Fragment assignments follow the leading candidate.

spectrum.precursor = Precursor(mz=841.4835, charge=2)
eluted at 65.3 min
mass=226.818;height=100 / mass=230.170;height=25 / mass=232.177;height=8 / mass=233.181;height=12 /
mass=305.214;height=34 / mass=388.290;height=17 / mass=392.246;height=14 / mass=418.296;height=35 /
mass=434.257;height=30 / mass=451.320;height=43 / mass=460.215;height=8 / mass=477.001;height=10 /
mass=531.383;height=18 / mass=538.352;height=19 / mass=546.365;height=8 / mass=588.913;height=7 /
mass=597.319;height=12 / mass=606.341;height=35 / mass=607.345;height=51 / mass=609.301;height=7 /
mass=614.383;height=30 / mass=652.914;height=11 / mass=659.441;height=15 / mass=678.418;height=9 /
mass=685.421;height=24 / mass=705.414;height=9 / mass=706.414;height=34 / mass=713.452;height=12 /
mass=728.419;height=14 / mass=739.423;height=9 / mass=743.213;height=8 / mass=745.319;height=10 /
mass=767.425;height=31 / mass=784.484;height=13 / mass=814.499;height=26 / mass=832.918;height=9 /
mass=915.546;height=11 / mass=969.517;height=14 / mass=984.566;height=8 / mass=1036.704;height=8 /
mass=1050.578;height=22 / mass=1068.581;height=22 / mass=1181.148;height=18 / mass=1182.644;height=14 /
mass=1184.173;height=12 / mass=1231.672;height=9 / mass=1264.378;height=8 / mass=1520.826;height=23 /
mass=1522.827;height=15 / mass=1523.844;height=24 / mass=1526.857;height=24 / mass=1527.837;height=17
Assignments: 451.320 y(1)+ +K(tmtpro) | 614.383 y(2)+ +Y | 713.452 y(3)+ +V | 814.499 y(4)+ +T | 915.546 y(5)+ +T | 434.257 b(1)+ +(tmtpro)-E | 597.319 b(2)+ +Y | 767.425 b(4)+ +GL | 969.517 b(6)+ +TT | 1068.581 b(7)+ +V | 1050.578 b(7)-H2O+ | 305.214 tag ion
Proposed peptide: (tmtpro)-EYGLTTVYK(tmtpro)
Reliability: confident, 99%
Formula: C66[13C]14H126N12[15N]4O22; Intensity explained: 28%; Bonds covered: 7 of 8; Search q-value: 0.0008; Protein: Histidinol-phosphate aminotransferase (hisC, P60998); Neutral mass: 1680.952 Da

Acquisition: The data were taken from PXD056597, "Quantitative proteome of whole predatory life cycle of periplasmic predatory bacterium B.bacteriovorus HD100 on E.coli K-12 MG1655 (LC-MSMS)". The biological material was derived from Bdellovibrio bacteriovorus HD100. The sample: strain: HD100 and K-12 MG1655; material: cell pellet; genotype: wild type; medium: Ca/HEPES buffer. The peptides result from digestion with trypsin. The measurements were made on Orbitrap Fusion Lumos.